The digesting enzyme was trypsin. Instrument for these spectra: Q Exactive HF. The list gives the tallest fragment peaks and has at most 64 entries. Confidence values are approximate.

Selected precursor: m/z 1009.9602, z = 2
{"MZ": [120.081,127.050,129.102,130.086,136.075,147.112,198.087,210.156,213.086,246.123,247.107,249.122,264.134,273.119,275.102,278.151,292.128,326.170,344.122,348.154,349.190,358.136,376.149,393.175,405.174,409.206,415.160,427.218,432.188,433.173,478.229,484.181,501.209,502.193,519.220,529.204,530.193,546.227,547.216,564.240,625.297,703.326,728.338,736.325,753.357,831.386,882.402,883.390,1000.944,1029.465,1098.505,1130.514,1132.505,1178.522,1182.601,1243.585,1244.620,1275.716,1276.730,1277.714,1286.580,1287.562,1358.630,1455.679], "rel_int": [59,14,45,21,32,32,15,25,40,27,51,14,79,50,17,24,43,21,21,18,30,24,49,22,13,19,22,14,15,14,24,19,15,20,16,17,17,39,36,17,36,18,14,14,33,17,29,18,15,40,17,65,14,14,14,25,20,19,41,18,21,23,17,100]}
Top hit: QYTGNPDITFEQFEAMK [99%]
Modifications: none
Elemental formula: C90H131N21O30S
Calculated mass: 2017.9091 Da
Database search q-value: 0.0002
Measured neutral mass: 2017.906 Da
Stretches of unproven order: Q1-Y2, G4-N5
Ions assigned: imm. F (120.081) | y1-H2O (129.102) | y1-NH3 (130.086) | imm. Y (136.075) | y1 (147.112) | internal PD (213.086) | internal TF (249.122) | a2 (264.134) | internal TGN (273.119) | b2-NH3 (275.102) | y2 (278.151) | b2 (292.128) | internal PDI (326.170) | internal FEA (348.154) | y3 (349.190) | b3-NH3 (376.149) | b3 (393.175) | internal FEQ (405.174) | internal PDIT (427.218) | b4-H2O (432.188) | b4-NH3 (433.173) | y4 (478.229) | b5-H2O (546.227) | b5-NH3 (547.216) | b5 (564.240) | y5 (625.297) | internal PDITFE (703.326) | y12++ (728.338) | y6-NH3 (736.325) | y6 (753.357) | y7 (882.402) | parent-H2O++ (1000.944) | y8 (1029.465) | y9 (1130.514) | y10 (1243.585) | y11 (1358.630) | y12 (1455.679)